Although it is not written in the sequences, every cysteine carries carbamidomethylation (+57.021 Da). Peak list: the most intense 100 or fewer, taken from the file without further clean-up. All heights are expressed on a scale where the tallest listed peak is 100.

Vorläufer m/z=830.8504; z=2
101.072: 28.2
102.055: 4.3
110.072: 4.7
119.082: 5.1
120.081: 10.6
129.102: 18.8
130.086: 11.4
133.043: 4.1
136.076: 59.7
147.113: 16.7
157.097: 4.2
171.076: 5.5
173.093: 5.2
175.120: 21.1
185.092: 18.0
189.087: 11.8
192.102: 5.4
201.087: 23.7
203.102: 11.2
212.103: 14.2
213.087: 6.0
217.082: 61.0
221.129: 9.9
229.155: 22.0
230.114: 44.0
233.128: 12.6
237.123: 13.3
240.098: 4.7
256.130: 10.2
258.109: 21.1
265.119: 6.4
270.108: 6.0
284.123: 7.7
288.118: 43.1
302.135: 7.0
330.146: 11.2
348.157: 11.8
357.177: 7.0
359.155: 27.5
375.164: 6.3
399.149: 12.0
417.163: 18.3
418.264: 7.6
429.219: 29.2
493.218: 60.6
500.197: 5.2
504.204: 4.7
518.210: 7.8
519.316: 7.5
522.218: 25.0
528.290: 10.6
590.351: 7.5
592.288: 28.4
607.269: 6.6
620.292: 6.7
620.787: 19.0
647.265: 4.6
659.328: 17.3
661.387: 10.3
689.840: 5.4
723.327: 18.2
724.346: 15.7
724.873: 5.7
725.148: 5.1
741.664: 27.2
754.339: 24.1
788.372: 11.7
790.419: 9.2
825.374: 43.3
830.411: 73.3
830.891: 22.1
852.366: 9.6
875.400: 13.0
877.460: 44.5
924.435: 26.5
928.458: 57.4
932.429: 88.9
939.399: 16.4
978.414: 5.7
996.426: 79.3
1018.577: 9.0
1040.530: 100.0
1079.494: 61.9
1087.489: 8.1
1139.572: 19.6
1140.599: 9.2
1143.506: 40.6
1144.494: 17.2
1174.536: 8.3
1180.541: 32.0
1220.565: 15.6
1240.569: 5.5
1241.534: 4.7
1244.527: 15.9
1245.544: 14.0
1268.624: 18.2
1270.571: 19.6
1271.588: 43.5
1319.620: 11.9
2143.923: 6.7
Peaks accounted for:
m/z 175.120: y_1
m/z 493.218: y_4
m/z 592.288: y_5
m/z 723.327: y_6
m/z 852.366: y_7
m/z 939.399: y_8
m/z 996.426: y_9
m/z 1143.506: y_10
m/z 1244.527: y_11
m/z 217.082: b_2
m/z 288.118: b_3
m/z 417.163: b_4
m/z 518.210: b_5
m/z 429.219: y_4-CH4SO
m/z 528.290: y_5-CH4SO
m/z 659.328: y_6-CH4SO
m/z 788.372: y_7-CH4SO
m/z 875.400: y_8-CH4SO
m/z 932.429: y_9-CH4SO
m/z 978.414: y_9-H2O
m/z 1079.494: y_10-CH4SO
m/z 1180.541: y_11-CH4SO
m/z 270.108: b_3-H2O
m/z 399.149: b_4-H2O
m/z 500.197: b_5-H2O
m/z 647.265: b_6-H2O
m/z 189.087: a_2
m/z 284.123: int(AET-H2O)
m/z 302.135: int(AET)
m/z 102.055: immonium E
m/z 120.081: immonium F
First choice: TDAETFGSEMVGNM[Oxidation]R
Estimated probability: 99%
Also possible: n/a
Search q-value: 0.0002; Protein: Uncharacterized protein (Tb11.03.0530, Q387J6); Taxon: Trypanosoma brucei; Order not shown by the fragments: T1-D2, G12-M14

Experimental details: The sample under study is from Trypanosoma brucei. Conditions of this sample: material: cells; time: bloodstream form. Proteins were cut into peptides with trypsin. Spectra were acquired on Q Exactive. These are deconvoluted peaks, so an ion of higher charge, the precursor included, can appear at its 1+ m/z.